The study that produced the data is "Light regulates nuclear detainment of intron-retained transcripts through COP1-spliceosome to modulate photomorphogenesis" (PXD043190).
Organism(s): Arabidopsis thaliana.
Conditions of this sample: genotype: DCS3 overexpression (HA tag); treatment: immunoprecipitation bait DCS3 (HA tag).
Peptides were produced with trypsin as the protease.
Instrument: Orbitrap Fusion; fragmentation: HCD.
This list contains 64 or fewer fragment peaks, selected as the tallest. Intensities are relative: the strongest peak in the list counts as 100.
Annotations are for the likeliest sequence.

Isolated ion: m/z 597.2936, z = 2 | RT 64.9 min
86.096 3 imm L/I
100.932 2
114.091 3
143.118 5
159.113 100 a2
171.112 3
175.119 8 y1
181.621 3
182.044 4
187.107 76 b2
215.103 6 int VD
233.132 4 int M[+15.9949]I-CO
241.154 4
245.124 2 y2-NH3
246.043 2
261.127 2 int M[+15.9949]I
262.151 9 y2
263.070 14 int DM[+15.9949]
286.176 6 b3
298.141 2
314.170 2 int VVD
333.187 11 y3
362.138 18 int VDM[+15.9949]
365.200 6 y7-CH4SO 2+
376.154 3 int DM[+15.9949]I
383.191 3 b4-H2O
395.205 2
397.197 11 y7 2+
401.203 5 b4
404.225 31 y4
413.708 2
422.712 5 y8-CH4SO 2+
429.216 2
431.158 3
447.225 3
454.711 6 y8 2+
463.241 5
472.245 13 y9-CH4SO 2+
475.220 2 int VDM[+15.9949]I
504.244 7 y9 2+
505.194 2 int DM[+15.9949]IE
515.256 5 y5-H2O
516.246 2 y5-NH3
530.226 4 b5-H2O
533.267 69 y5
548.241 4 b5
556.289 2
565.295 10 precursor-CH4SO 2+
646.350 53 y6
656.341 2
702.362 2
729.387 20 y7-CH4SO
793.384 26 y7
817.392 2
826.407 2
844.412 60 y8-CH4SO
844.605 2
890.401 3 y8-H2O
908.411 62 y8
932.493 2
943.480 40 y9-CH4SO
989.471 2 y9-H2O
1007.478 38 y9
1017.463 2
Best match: SVVDM[+15.9949]IEAASR - 99%
Modified residues: oxidation on M5
Elemental formula: C48H84N14O19S
Precursor mass error: -2.6 ppm
Explained intensity: 93%
Bonds covered: 9 of 10
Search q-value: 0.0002
Source protein: Uridine kinase-like protein 4 (UKL4, O65583)
Position in protein: 5-15
Protein's organism: Arabidopsis thaliana
Precursor neutral mass: 1192.573 Da
Order not fixed by the main ion series: S1-V2